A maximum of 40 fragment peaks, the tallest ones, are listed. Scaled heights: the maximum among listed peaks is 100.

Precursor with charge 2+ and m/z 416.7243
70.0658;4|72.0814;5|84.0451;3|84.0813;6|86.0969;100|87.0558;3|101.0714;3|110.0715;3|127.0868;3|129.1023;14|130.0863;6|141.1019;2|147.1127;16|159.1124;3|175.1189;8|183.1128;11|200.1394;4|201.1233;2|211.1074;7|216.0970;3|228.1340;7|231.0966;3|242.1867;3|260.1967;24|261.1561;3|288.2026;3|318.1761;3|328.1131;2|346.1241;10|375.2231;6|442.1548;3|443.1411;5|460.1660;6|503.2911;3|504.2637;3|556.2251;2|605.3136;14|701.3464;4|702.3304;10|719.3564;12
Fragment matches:
| m/z | ion |
|---|---|
| 147.1127 | y1+ +K |
| 260.1967 | y2+ +I |
| 375.2231 | y3+ +D |
| 504.2637 | y4+ +E |
| 605.3136 | y5+ +T |
| 719.3564 | y6+ +N |
| 228.1340 | b2+ +LN |
| 129.1023 | y1-H2O+ |
| 130.0863 | y1-NH3+ |
| 242.1867 | y2-H2O+ |
| 701.3464 | y6-H2O+ |
| 702.3304 | y6-NH3+ |
| 211.1074 | b2-NH3+ |
| 556.2251 | b5-NH3+ |
| 200.1394 | a2+ |
| 216.0970 | int NT |
| 231.0966 | int TE |
| 328.1131 | int TED-H2O |
| 346.1241 | int TED |
| 460.1660 | int NTED |
| 84.0451 | immonium E-H2O |
| 84.0813 | immonium K-NH3 |
| 86.0969 | immonium L/I |
| 87.0558 | immonium N |
Call: LNTEDIK 99%
Modified residues: none
Calculated monoisotopic mass: 831.4338 Da
Mass error: +0.3 ppm
Bond coverage: 6 of 6
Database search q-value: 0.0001
Protein: ATP-citrate synthase (Acly, Q91V92)
Location: 160-166
Taxon: Mus musculus
Observed mass: 831.434 Da
Stretches of unproven order: none

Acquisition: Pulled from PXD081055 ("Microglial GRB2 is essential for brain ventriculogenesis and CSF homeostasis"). The sample originates from Mus musculus. Conditions of this sample: material: whole brain; genotype: wild type (Grb2 fl/fl control). Enzyme used for proteolysis: trypsin. The measurements used Q Exactive Plus as the mass spectrometer and HCD for fragmentation.